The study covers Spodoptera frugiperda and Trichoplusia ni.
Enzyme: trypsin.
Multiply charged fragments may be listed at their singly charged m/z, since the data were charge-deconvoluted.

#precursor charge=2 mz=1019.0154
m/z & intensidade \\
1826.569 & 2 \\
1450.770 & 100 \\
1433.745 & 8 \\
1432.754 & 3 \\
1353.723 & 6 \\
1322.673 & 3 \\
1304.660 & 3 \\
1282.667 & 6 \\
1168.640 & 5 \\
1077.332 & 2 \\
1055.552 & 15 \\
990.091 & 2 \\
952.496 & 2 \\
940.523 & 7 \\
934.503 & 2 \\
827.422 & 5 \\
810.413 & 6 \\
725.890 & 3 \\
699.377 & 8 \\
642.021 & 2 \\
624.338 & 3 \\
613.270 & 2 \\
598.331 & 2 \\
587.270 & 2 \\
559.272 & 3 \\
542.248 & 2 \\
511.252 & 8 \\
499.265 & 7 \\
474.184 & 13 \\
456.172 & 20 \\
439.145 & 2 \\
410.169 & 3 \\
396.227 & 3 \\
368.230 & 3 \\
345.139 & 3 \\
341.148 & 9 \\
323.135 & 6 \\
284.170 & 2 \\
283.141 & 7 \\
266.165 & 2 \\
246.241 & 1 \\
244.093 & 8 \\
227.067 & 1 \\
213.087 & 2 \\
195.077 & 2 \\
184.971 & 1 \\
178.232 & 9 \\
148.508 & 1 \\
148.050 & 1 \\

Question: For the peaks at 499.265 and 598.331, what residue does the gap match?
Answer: The two peaks differ by 99.066; this matches valine (V), residue mass 99.068.

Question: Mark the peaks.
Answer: {"y(2) +HK": 284.17, "y(4) +NT": 499.27, "y(5) +V": 598.33, "y(6) +T": 699.38, "y(8) +IQ": 940.52, "y(9) +D": 1055.55, "y(10) +I": 1168.64, "y(11) +N": 1282.67, "y(12) +A": 1353.72, "y(13) +P": 1450.77, "y(13)++": 725.89, "b(4)": 474.18, "b(5) +L": 587.27, "y(7)-NH3": 810.41, "y(13)-H2O": 1432.75, "y(13)-NH3": 1433.75, "b(2)-H2O": 213.09, "b(3)-H2O": 341.15, "b(4)-H2O": 456.17, "a(5)": 559.27, "int QD": 244.09, "int PAN": 283.14, "int TQD": 345.14, "int LPAN": 396.23, "int PANID": 511.25, "int PANIDI": 624.34}

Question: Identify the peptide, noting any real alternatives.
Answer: ETQDLPANIDIQTVNTHK
How sure: confident, 99%
Runners-up: none close